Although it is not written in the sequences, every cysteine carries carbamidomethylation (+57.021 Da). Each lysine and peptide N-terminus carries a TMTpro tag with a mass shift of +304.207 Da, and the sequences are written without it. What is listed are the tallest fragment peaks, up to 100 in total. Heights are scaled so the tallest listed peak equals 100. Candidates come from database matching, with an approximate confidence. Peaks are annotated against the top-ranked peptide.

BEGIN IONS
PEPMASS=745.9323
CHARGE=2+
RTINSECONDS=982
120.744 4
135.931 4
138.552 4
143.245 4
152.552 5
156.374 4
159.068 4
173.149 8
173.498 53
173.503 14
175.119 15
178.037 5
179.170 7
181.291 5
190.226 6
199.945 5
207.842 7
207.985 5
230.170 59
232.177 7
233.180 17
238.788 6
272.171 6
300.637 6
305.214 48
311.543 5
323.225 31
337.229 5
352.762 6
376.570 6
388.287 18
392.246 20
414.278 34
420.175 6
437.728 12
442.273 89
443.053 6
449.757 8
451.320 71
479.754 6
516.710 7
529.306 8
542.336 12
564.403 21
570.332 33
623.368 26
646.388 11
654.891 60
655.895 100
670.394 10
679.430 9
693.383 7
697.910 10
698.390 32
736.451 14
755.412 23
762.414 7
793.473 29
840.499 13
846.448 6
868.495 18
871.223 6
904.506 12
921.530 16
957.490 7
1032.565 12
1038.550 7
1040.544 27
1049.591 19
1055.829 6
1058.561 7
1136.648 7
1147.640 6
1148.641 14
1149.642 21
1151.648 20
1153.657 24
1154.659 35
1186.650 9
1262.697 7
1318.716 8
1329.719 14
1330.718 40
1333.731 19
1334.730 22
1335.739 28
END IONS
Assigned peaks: 451.32: y1; 623.37: y3; 736.45: y4; 793.47: y5; 921.53: y6; 1049.59: y7; 442.27: b1; 570.33: b2; 698.39: b3; 755.41: b4; 868.50: b5; 1040.54: b7; 904.51: y6-NH3; 1032.57: y7-NH3; 414.28: a1; 542.34: a2; 670.39: a3; 840.50: a5; 305.21: tag ion
Peptide call: HQQGLGDK
Match probability: 99%
Formula: C52[13C]14H109N15[15N]4O19 | Explained intensity: 36% | From protein: Kaptin (Actin binding protein) (Predicted), isoform CRA_a (Kptn, B2RYG4) | Location: 412-419 | Precursor neutral mass: 1489.850 Da

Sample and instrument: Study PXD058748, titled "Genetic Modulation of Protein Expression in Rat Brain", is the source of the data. Species sampled: Rattus norvegicus. The sample: material: whole brain. Peptides were generated by digestion with trypsin. MS instrument: Orbitrap Fusion | fragmentation: HCD.